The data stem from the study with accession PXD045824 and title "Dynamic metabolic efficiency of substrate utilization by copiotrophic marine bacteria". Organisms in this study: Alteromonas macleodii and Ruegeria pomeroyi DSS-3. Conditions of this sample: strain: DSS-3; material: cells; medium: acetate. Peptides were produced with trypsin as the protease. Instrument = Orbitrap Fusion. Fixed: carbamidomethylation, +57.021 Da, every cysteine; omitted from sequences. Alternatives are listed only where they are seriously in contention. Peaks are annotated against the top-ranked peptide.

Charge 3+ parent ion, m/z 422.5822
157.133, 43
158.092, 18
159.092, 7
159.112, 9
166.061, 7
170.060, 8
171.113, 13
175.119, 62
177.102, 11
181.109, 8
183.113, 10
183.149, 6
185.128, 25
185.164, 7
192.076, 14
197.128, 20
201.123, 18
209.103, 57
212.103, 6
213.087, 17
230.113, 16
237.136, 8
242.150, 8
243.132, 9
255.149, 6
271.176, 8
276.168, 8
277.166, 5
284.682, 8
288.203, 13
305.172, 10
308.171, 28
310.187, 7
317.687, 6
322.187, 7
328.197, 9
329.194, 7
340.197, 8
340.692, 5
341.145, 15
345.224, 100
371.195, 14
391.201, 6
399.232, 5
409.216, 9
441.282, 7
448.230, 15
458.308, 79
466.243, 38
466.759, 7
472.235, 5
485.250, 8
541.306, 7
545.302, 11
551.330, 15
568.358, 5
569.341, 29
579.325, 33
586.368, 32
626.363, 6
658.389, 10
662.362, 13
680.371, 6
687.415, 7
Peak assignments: {"y1 +R": 175.119, "y2 +I": 288.203, "y3 +G": 345.224, "y4 +I": 458.308, "y5 +Q": 586.368, "y6 +T": 687.415, "b2 +AH": 209.103, "b3 +V": 308.171, "b4 +T": 409.216, "b5 +G": 466.243, "b6 +L": 579.325, "b7 +T": 680.371, "b7++": 340.692, "y1-NH3": 158.092, "y2-NH3": 271.176, "y3-NH3": 328.197, "y4-NH3": 441.282, "y5-NH3": 569.341, "b5-H2O": 448.230, "b7-H2O": 662.362, "a2": 181.109, "a6": 551.330, "int(GL)": 171.113, "int(VT-H2O)": 183.113, "int(VT)": 201.123, "int(TQ-H2O)": 212.103, "int(TQ)": 230.113, "int(HV)": 237.136, "int(QI)": 242.150}
Call: AHVTGLTQIGIR, confident
Chemical formula: C55H96N18O16
Calculated monoisotopic mass: 1264.7252 Da
Precursor error: -0.3 ppm
Intensity explained: 65%
Cleavages seen: 10 of 11
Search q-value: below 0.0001
Protein: Agmatinase, putative (SPO0678, Q5LVM2)
Measured neutral mass: 1264.725 Da
Residues the ladder does not order: A1-H2